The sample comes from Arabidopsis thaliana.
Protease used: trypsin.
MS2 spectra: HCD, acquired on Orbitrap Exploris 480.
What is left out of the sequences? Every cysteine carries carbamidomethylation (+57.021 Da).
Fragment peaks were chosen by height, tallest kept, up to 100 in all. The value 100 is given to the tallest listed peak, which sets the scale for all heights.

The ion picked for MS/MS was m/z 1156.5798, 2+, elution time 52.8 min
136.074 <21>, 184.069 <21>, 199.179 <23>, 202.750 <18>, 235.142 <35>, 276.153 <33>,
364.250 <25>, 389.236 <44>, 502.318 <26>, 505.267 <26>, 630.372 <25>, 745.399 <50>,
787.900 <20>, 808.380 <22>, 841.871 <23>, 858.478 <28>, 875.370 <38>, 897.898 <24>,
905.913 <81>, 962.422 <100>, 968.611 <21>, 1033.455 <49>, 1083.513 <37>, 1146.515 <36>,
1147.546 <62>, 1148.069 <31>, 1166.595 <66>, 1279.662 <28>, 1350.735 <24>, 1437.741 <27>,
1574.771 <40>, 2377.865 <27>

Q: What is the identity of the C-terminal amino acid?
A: It is lysine (K).

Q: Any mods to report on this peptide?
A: No, nothing to report.

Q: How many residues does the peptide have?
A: 21 residues.

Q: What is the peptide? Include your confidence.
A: YVSSATEHSAIGNHIDQLIEK (high)

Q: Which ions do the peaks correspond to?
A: y2 276.153 | y3 389.236 | y4 502.318 | y5 630.372 | y6 745.399 | y7 858.478 | y10 1166.595 | y11 1279.662 | y12 1350.735 | y13 1437.741 | y14^2 787.900 | b8 875.370 | b9 962.422 | b10 1033.455 | b11 1146.515 | b16^2 841.871 | b17^2 905.913 | b20^2 1083.513 | a2 235.142 | precursor-H2O^2 1147.546 | precursor-NH3^2 1148.069 | Y immonium 136.074

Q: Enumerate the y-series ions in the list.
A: y2, y3, y4, y5, y6, y7, y10, y11, y12, y13 and y14.

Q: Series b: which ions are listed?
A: b8, b9, b10, b11, b16, b17 and b20.

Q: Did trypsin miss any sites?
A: No missed sites.

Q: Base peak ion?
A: The peak at m/z 962.422 is the ion b9, which here means the first 9 residues (YVSSATEHS), charge 1+.